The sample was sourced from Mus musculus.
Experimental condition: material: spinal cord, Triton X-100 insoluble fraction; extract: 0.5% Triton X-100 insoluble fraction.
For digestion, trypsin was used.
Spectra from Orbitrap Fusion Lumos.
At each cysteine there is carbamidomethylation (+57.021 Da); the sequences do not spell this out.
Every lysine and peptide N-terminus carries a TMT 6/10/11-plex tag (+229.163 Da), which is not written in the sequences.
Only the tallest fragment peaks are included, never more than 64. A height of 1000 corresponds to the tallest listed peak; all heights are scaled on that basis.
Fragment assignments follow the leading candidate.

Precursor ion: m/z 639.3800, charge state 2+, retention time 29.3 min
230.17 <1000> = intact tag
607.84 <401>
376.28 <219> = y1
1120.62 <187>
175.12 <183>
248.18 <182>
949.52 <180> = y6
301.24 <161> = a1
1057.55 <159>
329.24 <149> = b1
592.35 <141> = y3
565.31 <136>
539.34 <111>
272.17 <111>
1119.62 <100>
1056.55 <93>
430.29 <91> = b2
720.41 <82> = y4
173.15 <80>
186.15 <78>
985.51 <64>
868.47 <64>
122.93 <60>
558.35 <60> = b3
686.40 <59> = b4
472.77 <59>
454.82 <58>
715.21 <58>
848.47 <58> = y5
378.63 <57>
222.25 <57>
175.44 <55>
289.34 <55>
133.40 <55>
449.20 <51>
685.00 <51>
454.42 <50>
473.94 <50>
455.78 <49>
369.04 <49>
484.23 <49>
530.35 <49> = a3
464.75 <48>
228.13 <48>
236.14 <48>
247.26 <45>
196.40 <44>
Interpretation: VTQQSEK
Estimated probability: 99%
Alternative assignments: none found
Formula: C49[13C]8H98N12[15N]2O18
Calculated monoisotopic mass: 1276.7393 Da
Error: +4.8 ppm
Explained intensity: 42%
Bond coverage: 5 of 6
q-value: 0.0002
Taxon: Mus musculus
Measured neutral mass: 1276.745 Da
Order not fixed by the main ion series: S5-E6